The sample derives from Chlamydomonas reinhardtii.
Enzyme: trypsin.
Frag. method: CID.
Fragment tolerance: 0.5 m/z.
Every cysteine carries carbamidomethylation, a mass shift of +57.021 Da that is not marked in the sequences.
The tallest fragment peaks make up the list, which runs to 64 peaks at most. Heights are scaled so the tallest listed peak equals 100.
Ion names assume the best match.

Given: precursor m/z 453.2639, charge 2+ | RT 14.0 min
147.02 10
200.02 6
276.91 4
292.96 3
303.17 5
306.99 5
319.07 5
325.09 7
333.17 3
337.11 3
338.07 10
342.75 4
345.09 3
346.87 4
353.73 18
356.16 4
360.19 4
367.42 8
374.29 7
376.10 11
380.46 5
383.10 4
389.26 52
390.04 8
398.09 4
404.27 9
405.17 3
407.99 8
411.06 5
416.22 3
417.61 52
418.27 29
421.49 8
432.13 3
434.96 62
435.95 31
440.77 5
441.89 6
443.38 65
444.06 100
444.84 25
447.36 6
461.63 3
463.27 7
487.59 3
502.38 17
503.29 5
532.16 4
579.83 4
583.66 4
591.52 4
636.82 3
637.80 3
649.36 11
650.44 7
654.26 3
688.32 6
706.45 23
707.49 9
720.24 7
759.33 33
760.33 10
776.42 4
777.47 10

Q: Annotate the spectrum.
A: 147.02 -> y1 | 200.02 -> b3 | 303.17 -> y3 | 353.73 -> y7²⁺ | 374.29 -> y4 | 389.26 -> y8²⁺ | 404.27 -> b5 | 405.17 -> b5 iso1 | 417.61 -> y9²⁺ | 444.06 -> p-H2O²⁺ | 502.38 -> y5 | 503.29 -> y5 iso1 | 649.36 -> y6 | 706.45 -> y7 | 707.49 -> y7 iso1 | 759.33 -> b9 | 760.33 -> b9 iso1 | 777.47 -> y8

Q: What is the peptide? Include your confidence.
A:
* AGAGFKAGVK	confident, 99%